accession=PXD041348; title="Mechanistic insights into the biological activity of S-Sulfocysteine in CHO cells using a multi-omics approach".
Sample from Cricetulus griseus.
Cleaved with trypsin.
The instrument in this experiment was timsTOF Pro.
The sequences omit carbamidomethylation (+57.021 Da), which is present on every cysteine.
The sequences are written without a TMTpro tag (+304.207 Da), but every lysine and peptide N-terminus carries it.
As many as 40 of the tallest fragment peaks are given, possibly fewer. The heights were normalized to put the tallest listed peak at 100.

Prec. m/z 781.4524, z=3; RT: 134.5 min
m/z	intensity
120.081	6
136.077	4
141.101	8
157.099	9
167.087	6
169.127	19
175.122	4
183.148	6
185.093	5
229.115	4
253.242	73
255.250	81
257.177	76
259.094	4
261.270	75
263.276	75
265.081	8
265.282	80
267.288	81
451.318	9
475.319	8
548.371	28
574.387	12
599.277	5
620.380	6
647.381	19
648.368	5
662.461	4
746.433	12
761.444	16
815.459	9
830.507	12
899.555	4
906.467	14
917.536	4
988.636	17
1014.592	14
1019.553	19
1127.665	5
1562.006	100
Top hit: DQVVCLPVLPSPANPK
Confidence: 90%
Other candidates: none close
Modifications: only the fixed ones; Monoisotopic mass: 2341.3325 Da; Error: +1.2 ppm; From protein: Volume-regulated anion channel subunit LRRC8D (Lrrc8d, A0A061HWP9); Protein positions: 50-65; Species: Cricetulus griseus; Measured neutral mass: 2341.335 Da; Stretches of unproven order: D1-V4, P7-V8, P12-N14
Explained peaks:
mz,ion
451.318,y1
548.371,y2
746.433,b4
830.507,y5
906.467,b5
917.536,y6
1014.592,y7
1019.553,b6
1127.665,y8